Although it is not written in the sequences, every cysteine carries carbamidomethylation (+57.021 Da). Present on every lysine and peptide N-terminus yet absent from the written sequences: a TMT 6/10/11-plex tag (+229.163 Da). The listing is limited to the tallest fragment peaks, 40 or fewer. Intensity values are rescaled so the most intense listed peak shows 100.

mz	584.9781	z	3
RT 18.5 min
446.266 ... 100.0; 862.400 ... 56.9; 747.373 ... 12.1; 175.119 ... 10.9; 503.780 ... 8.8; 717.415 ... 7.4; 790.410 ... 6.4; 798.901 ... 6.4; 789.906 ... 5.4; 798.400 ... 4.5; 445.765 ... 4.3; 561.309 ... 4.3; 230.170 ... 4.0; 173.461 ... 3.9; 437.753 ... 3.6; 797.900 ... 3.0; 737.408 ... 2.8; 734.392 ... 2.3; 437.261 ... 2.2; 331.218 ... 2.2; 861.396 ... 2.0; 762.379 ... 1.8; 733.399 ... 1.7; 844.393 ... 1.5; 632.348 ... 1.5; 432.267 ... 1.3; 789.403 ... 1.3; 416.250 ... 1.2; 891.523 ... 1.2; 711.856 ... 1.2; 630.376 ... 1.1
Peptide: TTEADDPFKDR
Probability correct: 99%
Molecular formula: C70[13C]8H123N17[15N]2O26
Theoretical neutral mass: 1751.9096 Da
Mass error: +1.7 ppm
Intensity explained: 87%
Bonds covered: 7 of 10
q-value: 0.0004
Organism: Homo sapiens
Neutral mass: 1751.912 Da
Stretches of unproven order: P7-D10
Interpreted peaks:
446.266 ... 100.0 = y5++; 862.400 ... 56.9 = b6; 747.373 ... 12.1 = b5; 175.119 ... 10.9 = y1; 503.780 ... 8.8 = y6++; 717.415 ... 7.4 = internal-DPFK; 790.410 ... 6.4 = b10++ M+1; 798.901 ... 6.4 = none; 789.906 ... 5.4 = b10++; 798.400 ... 4.5 = none; 445.765 ... 4.3 = none; 561.309 ... 4.3 = b3; 230.170 ... 4.0 = intact tag; 173.461 ... 3.9 = none; 437.753 ... 3.6 = y5-NH3++; 797.900 ... 3.0 = none; 737.408 ... 2.8 = none; 734.392 ... 2.3 = none; 437.261 ... 2.2 = y5-H2O++; 331.218 ... 2.2 = b1; 861.396 ... 2.0 = none; 762.379 ... 1.8 = none; 733.399 ... 1.7 = none; 844.393 ... 1.5 = b6-H2O; 632.348 ... 1.5 = b4; 432.267 ... 1.3 = b2; 789.403 ... 1.3 = none; 416.250 ... 1.2 = none; 891.523 ... 1.2 = y5; 711.856 ... 1.2 = y10++; 630.376 ... 1.1 = y3-NH3

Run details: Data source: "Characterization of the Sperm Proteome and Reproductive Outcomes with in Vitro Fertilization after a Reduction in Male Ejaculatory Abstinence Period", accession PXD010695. The sample was sourced from Homo sapiens. Recorded for this sample: material: sperm from semen; clinical group: normal. Peptides were generated by digestion with trypsin. Instrument: Orbitrap Fusion, HCD.